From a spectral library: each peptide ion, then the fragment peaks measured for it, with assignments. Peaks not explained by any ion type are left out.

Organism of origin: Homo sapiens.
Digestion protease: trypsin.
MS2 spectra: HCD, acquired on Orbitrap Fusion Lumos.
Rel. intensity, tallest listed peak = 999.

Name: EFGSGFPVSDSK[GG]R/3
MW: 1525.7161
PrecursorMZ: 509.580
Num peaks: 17
175.118 199 y(1)
184.073 61 internal GSG-H2O
202.080 48 internal GSG
249.123 111 a(2)
259.108 169 b(2)-H2O
417.257 90 y(2)
451.739 479 y(7)(2+)
460.182 84 b(5)-H2O
487.265 80 y(3)-NH3
504.289 811 y(3)
525.270 78 y(8)(2+)
607.251 117 b(6)-H2O
619.311 151 y(4)
625.264 76 b(6)
706.349 999 y(5)
805.416 189 y(6)
902.469 419 y(7)
Conf.: 99%

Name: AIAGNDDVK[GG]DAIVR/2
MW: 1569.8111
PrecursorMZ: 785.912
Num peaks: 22
157.133 934 a(2)
175.118 357 y(1)
185.128 498 b(2)
256.165 220 b(3)
274.187 314 y(2)
358.135 297 internal AGND
387.269 195 y(3)
458.307 374 y(4)
573.335 750 y(5)
658.336 409 y(11)(2+)
685.342 487 y(12)-NH3(2+)
693.855 742 y(12)(2+)
694.353 771 y(12)(2+)+i
815.472 999 y(6)
914.544 532 y(7)
1029.565 467 y(8)
1144.588 602 y(9)
1241.613 187 y(10)-NH3
1258.629 332 y(10)
1315.654 908 y(11)
1369.668 188 y(12)-NH3
1386.691 939 y(12)
Conf.: 99%

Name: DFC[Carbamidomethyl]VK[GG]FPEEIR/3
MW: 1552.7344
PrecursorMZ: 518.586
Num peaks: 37
133.042 103 Imm-C(cam)
175.119 57 y(1)
199.108 24 internal PE-CO
227.103 27 internal PE
232.111 127 internal C[Carbamidomethyl]V-CO
235.107 482 a(2)
260.106 42 internal C[Carbamidomethyl]V
263.102 85 b(2)
288.203 146 y(2)
308.106 15 internal FC[Carbamidomethyl]
313.169 15 y(5)-H2O(2+)
322.174 295 y(5)(2+)
342.214 18 internal VK[GG]
356.146 33 internal PEE
362.219 67 internal K[GG]F-CO
390.214 70 internal K[GG]F
395.138 15 a(3)
395.709 28 y(6)(2+)
417.246 114 y(3)
423.134 175 b(3)
489.282 27 internal VK[GG]F
502.246 99 internal C[Carbamidomethyl]VK[GG]
516.779 50 y(7)(2+)
522.203 35 b(4)
528.279 28 y(4)-H2O
546.289 187 y(4)
566.311 23 y(8)(2+)
625.332 16 y(5)-H2O
626.317 30 y(5)-NH3
637.322 19 y(9)-H2O(2+)
643.342 999 y(5)
646.329 24 y(9)(2+)
649.314 46 internal FC[Carbamidomethyl]VK[GG]
764.340 45 b(5)
773.384 14 y(6)-NH3
790.410 337 y(6)
1032.548 118 y(7)
Conf.: 99%